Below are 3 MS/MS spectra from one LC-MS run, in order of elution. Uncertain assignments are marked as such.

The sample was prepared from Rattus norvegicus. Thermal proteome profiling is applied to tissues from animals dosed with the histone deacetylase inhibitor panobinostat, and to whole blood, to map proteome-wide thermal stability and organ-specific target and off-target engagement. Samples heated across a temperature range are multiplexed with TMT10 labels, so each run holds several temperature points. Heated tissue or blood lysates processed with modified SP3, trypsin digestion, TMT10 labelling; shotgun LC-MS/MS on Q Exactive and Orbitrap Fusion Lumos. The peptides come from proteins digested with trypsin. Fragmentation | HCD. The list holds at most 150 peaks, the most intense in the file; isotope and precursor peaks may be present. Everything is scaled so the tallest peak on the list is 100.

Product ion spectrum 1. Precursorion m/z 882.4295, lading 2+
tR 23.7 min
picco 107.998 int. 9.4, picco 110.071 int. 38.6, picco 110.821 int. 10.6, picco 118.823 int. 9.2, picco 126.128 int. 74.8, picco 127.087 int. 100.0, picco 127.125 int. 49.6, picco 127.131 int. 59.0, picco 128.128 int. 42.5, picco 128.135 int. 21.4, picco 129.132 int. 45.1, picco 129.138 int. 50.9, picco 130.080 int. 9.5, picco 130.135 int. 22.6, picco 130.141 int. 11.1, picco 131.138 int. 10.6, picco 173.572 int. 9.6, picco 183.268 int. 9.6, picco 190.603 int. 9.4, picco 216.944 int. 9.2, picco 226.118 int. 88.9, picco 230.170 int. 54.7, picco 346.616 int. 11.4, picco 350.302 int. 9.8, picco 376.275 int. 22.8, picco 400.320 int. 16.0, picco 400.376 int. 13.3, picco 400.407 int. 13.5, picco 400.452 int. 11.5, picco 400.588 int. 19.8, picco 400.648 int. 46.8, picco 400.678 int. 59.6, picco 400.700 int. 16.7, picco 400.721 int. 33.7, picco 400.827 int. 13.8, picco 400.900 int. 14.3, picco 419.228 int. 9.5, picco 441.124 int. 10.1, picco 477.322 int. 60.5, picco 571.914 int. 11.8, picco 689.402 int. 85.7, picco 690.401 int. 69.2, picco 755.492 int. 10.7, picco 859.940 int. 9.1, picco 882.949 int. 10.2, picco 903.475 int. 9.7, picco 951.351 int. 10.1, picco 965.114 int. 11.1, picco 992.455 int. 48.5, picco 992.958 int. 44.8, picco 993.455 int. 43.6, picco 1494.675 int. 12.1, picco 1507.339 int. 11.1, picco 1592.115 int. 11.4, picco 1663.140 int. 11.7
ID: not identified
Neutral mass: 1762.844 Da

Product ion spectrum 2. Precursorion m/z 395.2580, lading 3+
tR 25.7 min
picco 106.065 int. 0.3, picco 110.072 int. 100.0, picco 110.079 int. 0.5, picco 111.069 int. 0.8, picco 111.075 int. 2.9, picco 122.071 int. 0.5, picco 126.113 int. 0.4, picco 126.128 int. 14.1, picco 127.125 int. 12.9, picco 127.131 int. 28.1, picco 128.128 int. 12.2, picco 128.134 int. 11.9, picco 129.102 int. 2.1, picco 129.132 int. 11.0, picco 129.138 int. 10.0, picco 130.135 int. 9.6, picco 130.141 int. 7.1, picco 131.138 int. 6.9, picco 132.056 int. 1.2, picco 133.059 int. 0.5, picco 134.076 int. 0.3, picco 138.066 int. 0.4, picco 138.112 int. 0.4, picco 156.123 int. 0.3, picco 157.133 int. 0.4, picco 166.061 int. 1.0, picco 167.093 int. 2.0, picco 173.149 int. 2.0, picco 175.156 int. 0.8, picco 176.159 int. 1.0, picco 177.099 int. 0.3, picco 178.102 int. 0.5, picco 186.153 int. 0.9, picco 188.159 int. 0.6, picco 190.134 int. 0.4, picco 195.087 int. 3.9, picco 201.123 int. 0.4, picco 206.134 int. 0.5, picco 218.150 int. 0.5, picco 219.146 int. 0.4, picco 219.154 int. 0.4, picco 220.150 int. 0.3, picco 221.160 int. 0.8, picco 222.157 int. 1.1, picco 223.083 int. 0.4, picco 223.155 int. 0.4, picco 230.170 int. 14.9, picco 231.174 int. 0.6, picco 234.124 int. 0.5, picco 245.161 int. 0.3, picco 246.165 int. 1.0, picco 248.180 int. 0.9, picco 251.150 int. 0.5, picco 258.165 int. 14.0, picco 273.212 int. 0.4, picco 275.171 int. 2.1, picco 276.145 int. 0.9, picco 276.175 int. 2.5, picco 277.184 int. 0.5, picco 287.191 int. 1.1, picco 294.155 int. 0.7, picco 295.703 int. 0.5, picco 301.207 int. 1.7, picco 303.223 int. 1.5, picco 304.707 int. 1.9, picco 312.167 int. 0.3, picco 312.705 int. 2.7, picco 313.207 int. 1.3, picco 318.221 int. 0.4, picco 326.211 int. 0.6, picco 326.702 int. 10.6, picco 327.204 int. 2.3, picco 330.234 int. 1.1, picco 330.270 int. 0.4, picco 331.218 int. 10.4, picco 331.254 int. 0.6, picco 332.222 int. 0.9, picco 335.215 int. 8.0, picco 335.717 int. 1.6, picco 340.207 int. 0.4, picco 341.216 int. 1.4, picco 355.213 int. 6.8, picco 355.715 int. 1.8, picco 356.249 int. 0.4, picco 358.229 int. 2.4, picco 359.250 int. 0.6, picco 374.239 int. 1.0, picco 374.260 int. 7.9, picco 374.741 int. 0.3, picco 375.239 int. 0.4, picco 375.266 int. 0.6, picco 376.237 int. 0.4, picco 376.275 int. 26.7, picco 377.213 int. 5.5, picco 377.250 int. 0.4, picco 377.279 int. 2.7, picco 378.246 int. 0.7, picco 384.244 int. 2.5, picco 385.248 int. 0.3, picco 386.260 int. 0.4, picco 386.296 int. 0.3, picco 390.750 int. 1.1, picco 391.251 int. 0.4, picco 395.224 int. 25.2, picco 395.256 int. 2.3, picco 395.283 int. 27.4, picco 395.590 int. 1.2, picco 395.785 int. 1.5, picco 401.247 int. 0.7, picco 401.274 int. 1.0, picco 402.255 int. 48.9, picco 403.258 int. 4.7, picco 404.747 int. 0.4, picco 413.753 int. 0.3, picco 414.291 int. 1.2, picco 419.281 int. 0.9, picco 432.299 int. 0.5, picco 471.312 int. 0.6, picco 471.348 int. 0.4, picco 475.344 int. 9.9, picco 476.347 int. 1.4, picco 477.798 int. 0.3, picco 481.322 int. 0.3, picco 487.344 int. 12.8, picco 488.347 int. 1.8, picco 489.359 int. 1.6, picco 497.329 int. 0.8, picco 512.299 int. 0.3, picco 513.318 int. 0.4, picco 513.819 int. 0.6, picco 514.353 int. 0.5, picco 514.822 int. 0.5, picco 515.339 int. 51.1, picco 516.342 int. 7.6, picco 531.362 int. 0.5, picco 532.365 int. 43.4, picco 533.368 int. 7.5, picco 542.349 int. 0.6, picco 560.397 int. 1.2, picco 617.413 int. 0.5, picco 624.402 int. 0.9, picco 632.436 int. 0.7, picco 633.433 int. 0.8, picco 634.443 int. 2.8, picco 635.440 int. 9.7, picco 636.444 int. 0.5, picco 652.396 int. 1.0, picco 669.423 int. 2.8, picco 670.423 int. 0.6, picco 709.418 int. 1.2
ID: (+229.16)-TALHGVK(+229.16) [99%]
Share of listed intensity explained: 78% | Bond coverage: 6 of 6 | Taxon: Rattus norvegicus | Neutral mass: 1182.752 Da | Residues the ladder does not order: none
Peak identities: 110.072 (H immonium), 111.075 (H immonium 13C), 126.128 (reporter ion), 127.125 (reporter ion), 127.131 (reporter ion), 128.128 (reporter ion), 128.134 (reporter ion), 129.132 (reporter ion), 129.138 (reporter ion), 130.135 (reporter ion), 130.141 (reporter ion), 131.138 (reporter ion), 167.093 (int. HG-28), 195.087 (int. HG), 223.155 (int. LH-28), 230.170 (cleaved tag), 231.174 (cleaved tag 13C), 251.150 (int. LH), 294.155 (int. HGV), 303.223 (a1), 326.702 (b4^2), 327.204 (b4^2 13C), 331.218 (b1), 332.222 (b1 13C), 335.215 (y4^2), 335.717 (y4^2 13C), 355.213 (b5^2), 355.715 (b5^2 13C), 359.250 (y1-17), 374.260 (a2), 375.266 (a2 13C), 376.275 (y1), 377.279 (y1 13C), 384.244 (b2-18), 385.248 (b2-18 13C), 395.256 (prec^3), 395.590 (prec^3 13C), 402.255 (b2), 403.258 (b2 13C), 404.747 (b6^2), 475.344 (y2), 476.347 (y2 13C), 487.344 (a3), 488.347 (a3 13C), 497.329 (b3-18), 514.353 (y3-18), 515.339 (b3), 516.342 (b3 13C), 532.365 (y3), 533.368 (y3 13C), 624.402 (a4), 652.396 (b4), 669.423 (y4), 670.423 (y4 13C), 709.418 (b5)

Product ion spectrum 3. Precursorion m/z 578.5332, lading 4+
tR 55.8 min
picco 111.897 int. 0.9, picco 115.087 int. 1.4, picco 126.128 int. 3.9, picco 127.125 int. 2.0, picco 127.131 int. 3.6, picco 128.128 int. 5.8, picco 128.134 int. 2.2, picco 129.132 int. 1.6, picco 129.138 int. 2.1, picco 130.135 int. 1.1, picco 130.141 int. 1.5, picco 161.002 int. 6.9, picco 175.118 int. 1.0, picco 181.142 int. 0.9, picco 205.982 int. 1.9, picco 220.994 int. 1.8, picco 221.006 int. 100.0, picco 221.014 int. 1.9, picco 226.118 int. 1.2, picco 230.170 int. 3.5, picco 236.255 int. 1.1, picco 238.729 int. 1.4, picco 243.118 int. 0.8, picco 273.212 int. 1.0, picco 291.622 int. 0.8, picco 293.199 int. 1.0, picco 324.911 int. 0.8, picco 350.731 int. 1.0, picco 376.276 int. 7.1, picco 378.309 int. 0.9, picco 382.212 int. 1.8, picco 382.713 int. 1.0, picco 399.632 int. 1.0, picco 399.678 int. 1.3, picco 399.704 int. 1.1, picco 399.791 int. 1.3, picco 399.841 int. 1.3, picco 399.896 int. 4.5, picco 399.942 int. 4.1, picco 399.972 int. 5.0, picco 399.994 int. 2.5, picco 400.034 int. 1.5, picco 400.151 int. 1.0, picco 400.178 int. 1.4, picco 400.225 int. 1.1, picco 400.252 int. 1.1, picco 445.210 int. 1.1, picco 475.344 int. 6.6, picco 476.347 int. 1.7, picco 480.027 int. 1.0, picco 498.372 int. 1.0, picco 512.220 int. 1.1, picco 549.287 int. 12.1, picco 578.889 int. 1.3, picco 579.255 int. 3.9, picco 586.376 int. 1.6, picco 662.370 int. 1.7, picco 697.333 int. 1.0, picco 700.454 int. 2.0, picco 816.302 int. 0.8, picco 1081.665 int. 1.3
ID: unknown
Neutral mass: 2310.104 Da